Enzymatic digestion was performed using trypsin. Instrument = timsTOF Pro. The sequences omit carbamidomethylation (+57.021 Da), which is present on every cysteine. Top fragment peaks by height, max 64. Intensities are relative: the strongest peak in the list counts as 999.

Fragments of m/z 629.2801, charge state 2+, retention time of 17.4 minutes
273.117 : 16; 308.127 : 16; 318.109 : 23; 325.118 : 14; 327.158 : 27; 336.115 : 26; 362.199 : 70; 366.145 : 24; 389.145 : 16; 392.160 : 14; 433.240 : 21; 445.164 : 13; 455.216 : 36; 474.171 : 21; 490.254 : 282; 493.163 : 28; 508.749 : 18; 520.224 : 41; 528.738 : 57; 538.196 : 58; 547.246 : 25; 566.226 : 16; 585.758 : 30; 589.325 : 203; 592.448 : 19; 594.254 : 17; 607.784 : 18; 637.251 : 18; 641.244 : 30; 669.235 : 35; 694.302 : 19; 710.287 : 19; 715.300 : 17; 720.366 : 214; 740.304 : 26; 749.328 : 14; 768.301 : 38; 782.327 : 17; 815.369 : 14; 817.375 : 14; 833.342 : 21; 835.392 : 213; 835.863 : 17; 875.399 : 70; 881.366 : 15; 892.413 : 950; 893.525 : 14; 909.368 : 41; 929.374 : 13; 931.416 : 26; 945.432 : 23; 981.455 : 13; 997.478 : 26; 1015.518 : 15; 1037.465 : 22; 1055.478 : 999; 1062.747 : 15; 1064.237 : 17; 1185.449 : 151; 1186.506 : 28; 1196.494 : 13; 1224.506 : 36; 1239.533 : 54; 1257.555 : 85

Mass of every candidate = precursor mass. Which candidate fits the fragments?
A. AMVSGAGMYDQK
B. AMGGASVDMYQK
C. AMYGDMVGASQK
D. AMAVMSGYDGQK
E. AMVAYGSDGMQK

C, namely AMYGDMVGASQK.

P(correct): 0.99
Annotated peaks: 362.199: y3 | 433.240: y4 | 490.254: y5 | 589.325: y6 | 720.366: y7 | 835.392: y8 | 892.413: y9 | 1055.478: y10 | 1186.506: y11 | 366.145: b3 | 538.196: b5 | 669.235: b6 | 768.301: b7 | 817.375: y8-H2O | 875.399: y9-NH3 | 1037.465: y10-H2O | 740.304: a7 | 1257.555: parent | 336.115: internal-YGD